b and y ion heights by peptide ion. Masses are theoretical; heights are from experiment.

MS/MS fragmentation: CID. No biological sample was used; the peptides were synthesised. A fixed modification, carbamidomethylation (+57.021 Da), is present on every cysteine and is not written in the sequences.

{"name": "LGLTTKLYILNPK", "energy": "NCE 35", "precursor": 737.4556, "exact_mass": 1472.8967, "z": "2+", "data": {"244.166": [32.0, "y2"],"284.197": [3.0, "b3"],"307.697": [1.0, "b6++"],"358.208": [31.0, "y3"],"385.245": [5.0, "b4"],"471.293": [19.0, "y4"],"486.292": [6.0, "b5"],"494.813": [9.0, "y8++"],"502.313": [3.0, "b9++"],"545.337": [6.0, "y9++"],"558.855": [4.0, "b10++"],"584.377": [29.0, "y5"],"595.861": [39.0, "y10++"],"614.387": [26.0, "b6"],"652.403": [27.0, "y11++"],"664.403": [3.0, "b12++"],"680.914": [41.0, "y12++"],"727.471": [58.0, "b7"],"747.440": [58.0, "y6"],"860.524": [100.0, "y7"],"890.535": [22.0, "b8"],"988.619": [47.0, "y8"],"1003.619": [28.0, "b9"],"1089.667": [42.0, "y9"],"1116.703": [55.0, "b10"],"1190.714": [20.0, "y10"],"1230.746": [66.0, "b11"],"1327.798": [3.0, "b12"]}}

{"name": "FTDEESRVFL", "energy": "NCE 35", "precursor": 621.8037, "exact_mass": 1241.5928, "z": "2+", "data": {"249.123": [10.0, "b2"],"279.170": [38.0, "y2"],"364.150": [4.0, "b3"],"378.239": [5.0, "y3"],"433.188": [4.0, "b7++"],"482.722": [22.0, "b8++"],"493.193": [8.0, "b4"],"497.746": [3.0, "y8++"],"534.340": [10.0, "y4"],"548.269": [3.0, "y9++"],"556.256": [100.0, "b9++"],"709.268": [3.0, "b6"],"750.414": [15.0, "y6"],"865.369": [21.0, "b7"],"879.457": [7.0, "y7"],"964.437": [81.0, "b8"],"994.484": [32.0, "y8"],"1095.532": [2.0, "y9"],"1111.505": [12.0, "b9"]}}

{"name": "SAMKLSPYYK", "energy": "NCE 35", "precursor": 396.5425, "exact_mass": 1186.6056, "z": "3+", "data": {"159.076": [9.0, "b2"],"285.650": [18.0, "y4++"],"309.668": [4.0, "b6++"],"310.176": [3.0, "y2"],"329.166": [2.0, "y5++"],"449.755": [2.0, "y7++"],"473.239": [3.0, "y3"],"515.276": [100.0, "y8++"],"521.257": [4.0, "b9++"],"531.296": [2.0, "b5"],"550.794": [6.0, "y9++"],"570.292": [11.0, "y4"],"618.328": [5.0, "b6"],"657.324": [2.0, "y5"],"770.408": [3.0, "y6"]}}

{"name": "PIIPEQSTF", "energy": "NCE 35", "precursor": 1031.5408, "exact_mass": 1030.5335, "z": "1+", "data": {"482.225": [3.0, "y4"],"550.324": [3.0, "b5"],"678.382": [7.0, "b6"],"708.320": [100.0, "y6"],"765.414": [6.0, "b7"],"821.404": [18.0, "y7"],"866.462": [8.0, "b8"]}}

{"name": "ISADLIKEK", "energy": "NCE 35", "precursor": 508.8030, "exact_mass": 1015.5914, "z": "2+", "data": {"147.113": [1.0, "y1"],"201.123": [20.0, "b2"],"259.171": [1.0, "y4++"],"276.155": [8.0, "y2"],"315.713": [1.0, "y5++"],"371.229": [2.0, "b7++"],"373.226": [2.0, "y6++"],"387.187": [21.0, "b4"],"404.250": [18.0, "y3"],"408.745": [49.0, "y7++"],"452.261": [100.0, "y8++"],"500.271": [89.0, "b5"],"517.334": [19.0, "y4"],"613.356": [8.0, "b6"],"630.419": [25.0, "y5"],"741.451": [4.0, "b7"],"745.445": [31.0, "y6"],"816.483": [75.0, "y7"],"870.493": [16.0, "b8"],"903.515": [44.0, "y8"]}}

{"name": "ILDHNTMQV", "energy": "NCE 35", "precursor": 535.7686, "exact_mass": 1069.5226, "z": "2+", "data": {"227.175": [2.0, "b2"],"246.145": [11.0, "y2"],"347.680": [3.0, "b6++"],"377.185": [3.0, "y3"],"413.200": [6.0, "b7++"],"477.229": [100.0, "b8++"],"479.261": [3.0, "b4"],"593.304": [2.0, "b5"],"694.352": [8.0, "b6"],"825.392": [42.0, "b7"],"844.362": [4.0, "y7"],"953.451": [9.0, "b8"]}}

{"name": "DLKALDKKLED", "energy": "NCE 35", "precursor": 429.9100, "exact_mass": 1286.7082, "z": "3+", "data": {"134.045": [7.7, "y1"],"229.118": [7.7, "b2"],"316.684": [61.5, "y5++"],"374.198": [3.8, "y6++"],"376.171": [3.8, "y3"],"456.779": [7.7, "b8++"],"466.258": [46.2, "y8++"],"504.266": [19.2, "y4"],"513.321": [11.5, "b9++"],"530.306": [100.0, "y9++"],"541.334": [11.5, "b5"],"577.843": [42.3, "b10++"],"586.848": [19.2, "y10++"],"632.361": [7.7, "y5"],"656.361": [30.8, "b6"],"747.388": [3.8, "y6"]}}

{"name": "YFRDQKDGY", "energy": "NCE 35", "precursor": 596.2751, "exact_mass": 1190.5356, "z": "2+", "data": {"182.081": [5.0, "y1"],"239.103": [8.0, "y2"],"311.139": [3.0, "b2"],"354.130": [5.0, "y3"],"419.714": [13.0, "b6++"],"441.209": [5.0, "y7++"],"467.240": [10.0, "b3"],"477.227": [100.0, "b7++"],"482.225": [9.0, "y4"],"505.738": [39.0, "b8++"],"514.743": [40.0, "y8++"],"582.267": [73.0, "b4"],"610.283": [15.0, "y5"],"710.326": [21.0, "b5"],"725.310": [4.0, "y6"],"838.421": [39.0, "b6"],"881.411": [10.0, "y7"],"953.448": [12.0, "b7"],"1010.469": [2.0, "b8"],"1028.480": [4.0, "y8"]}}